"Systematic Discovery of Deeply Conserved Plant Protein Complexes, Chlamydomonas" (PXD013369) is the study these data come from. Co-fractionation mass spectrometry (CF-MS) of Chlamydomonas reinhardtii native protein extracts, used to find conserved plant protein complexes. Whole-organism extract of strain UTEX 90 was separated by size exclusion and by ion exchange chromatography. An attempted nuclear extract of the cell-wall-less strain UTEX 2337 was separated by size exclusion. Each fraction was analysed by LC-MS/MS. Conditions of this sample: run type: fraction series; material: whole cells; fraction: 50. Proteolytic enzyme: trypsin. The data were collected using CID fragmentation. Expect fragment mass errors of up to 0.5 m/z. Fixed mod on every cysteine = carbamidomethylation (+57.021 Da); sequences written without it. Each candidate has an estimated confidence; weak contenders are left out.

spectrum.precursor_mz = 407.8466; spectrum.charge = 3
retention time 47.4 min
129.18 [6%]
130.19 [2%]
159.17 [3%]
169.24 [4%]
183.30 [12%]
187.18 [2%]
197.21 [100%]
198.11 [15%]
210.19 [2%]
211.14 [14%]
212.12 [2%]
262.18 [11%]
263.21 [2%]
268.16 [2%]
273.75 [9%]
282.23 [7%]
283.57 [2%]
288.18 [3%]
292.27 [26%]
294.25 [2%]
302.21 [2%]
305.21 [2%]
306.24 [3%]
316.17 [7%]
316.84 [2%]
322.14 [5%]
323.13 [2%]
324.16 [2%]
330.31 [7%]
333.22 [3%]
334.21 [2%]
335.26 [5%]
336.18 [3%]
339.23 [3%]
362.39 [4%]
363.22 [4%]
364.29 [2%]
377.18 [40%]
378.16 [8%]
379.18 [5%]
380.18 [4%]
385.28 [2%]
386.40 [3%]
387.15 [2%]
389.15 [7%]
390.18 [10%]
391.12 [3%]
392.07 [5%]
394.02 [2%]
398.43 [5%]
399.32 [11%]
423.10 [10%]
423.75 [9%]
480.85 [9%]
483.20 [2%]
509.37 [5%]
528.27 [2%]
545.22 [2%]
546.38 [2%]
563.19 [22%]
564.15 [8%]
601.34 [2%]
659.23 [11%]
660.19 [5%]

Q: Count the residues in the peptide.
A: It contains 9 residues.

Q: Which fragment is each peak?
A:
ion	m/z
y2 +SR	262.18
y3 +D	377.18
y4 +W	563.19
y4^2	282.23
y7^2 +HWM	509.37
b4	528.27
b5 +M	659.23
b6^2 +W	423.10
b7^2 +D	480.85
immonium W	159.17
y3 iso1	378.16
y4 iso1	564.15
b5 iso1	660.19

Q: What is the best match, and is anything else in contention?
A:
1. GFHWMWDSR - firm, 98%